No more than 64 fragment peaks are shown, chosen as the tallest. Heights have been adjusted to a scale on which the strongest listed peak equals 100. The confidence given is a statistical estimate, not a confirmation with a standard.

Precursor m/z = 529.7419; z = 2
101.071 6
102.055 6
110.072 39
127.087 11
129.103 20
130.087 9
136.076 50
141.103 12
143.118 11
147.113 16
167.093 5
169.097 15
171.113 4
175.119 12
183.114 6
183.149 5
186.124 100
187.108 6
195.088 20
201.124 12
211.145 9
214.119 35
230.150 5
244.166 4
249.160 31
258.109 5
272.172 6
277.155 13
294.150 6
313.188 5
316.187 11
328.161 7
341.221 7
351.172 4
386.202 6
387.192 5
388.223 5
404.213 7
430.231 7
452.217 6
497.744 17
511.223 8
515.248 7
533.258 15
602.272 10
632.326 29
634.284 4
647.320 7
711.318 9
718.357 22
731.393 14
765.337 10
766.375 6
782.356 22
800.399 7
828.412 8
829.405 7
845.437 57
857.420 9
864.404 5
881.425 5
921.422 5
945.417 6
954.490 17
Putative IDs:
- HGPFYYM[Oxidation]K (secure)
Modifications: oxidation on M7
Cleavages seen: 5 of 7
Ion assignments:
101.071 6 unknown
102.055 6 unknown
110.072 39 Imm-H
127.087 11 unknown
129.103 20 y1-18
130.087 9 y1-17
136.076 50 Imm-Y
141.103 12 unknown
143.118 11 unknown
147.113 16 y1
167.093 5 a2
169.097 15 unknown
171.113 4 unknown
175.119 12 unknown
183.114 6 unknown
183.149 5 unknown
186.124 100 unknown
187.108 6 unknown
195.088 20 b2
201.124 12 unknown
211.145 9 unknown
214.119 35 unknown
230.150 5 y2-64
244.166 4 unknown
249.160 31 unknown
258.109 5 unknown
272.172 6 unknown
277.155 13 unknown
294.150 6 y2
313.188 5 unknown
316.187 11 unknown
328.161 7 unknown
341.221 7 unknown
351.172 4 unknown
386.202 6 unknown
387.192 5 unknown
388.223 5 unknown
404.213 7 unknown
430.231 7 unknown
452.217 6 unknown
497.744 17 prec-64^2
511.223 8 unknown
515.248 7 unknown
533.258 15 unknown
602.272 10 b5
632.326 29 unknown
634.284 4 unknown
647.320 7 unknown
711.318 9 unknown
718.357 22 unknown
731.393 14 unknown
765.337 10 b6
766.375 6 unknown
782.356 22 unknown
800.399 7 y6-64
828.412 8 unknown
829.405 7 unknown
845.437 57 unknown
857.420 9 y7-64
864.404 5 y6
881.425 5 unknown
921.422 5 y7
945.417 6 unknown
954.490 17 unknown
Likely also present: NVNVVEQEK [z=2] - 214.119 b2, 328.161 b3, 404.213 y3, 533.258 y4, 632.326 y5, 731.393 y6, 845.437 y7

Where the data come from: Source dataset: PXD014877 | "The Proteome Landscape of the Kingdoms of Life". The sample: organism: Gallus gallus; fraction: high-pH fraction 7. For digestion, trypsin was used. Run on Q Exactive, fragmented with HCD.